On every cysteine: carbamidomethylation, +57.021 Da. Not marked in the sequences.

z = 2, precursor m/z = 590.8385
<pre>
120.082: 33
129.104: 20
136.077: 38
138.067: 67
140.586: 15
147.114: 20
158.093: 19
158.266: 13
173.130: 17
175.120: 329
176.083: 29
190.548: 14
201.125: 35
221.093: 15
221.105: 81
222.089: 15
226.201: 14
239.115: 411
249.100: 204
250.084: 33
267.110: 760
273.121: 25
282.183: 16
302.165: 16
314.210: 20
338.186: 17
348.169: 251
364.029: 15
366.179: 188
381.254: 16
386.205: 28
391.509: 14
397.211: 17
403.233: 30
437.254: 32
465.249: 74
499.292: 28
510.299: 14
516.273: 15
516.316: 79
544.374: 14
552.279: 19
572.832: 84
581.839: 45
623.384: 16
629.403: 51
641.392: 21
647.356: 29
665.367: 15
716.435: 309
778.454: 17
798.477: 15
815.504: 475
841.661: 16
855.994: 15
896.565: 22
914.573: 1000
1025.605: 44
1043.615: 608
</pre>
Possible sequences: {"HEVVSLLLDR": "almost certain, 99%"}
Mods: none; Share of listed intensity explained: 88%; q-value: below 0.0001; Protein match: Ankyrin repeat domain-containing protein 17 isoform X1 (LOC113496677, A0A7E5VUF2); Precursor neutral mass: 1179.662 Da; Order not shown by the fragments: L8-D9
Fragment matches:
* 175.120 = y1+
* 403.233 = y3+
* 516.316 = y4+
* 629.403 = y5+
* 716.435 = y6+
* 815.504 = y7+
* 914.573 = y8+
* 1043.615 = y9+
* 267.110 = b2+
* 366.179 = b3+
* 465.249 = b4+
* 552.279 = b5+
* 665.367 = b6+
* 778.454 = b7+
* 158.093 = y1-NH3+
* 273.121 = y2-NH3+
* 386.205 = y3-NH3+
* 499.292 = y4-NH3+
* 798.477 = y7-NH3+
* 896.565 = y8-H2O+
* 1025.605 = y9-H2O+
* 249.100 = b2-H2O+
* 348.169 = b3-H2O+
* 647.356 = b6-H2O+
* 239.115 = a2+
* 338.186 = a3+
* 437.254 = a4+
* 581.839 = precursor-H2O++
* 173.130 = SL-CO internal
* 201.125 = SL internal
* 314.210 = SLL internal

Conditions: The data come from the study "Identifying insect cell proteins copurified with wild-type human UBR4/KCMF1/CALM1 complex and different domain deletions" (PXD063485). Sample species: Trichoplusia ni. Sample conditions: strain: High Five cells; material: purified recombinant human UBR4/KCMF1/CALM1 complex with copurified insect proteins; extract: HisTrap affinity and size-exclusion purification. The digest was prepared with trypsin. Spectra from Orbitrap Exploris 480, fragmentation method HCD.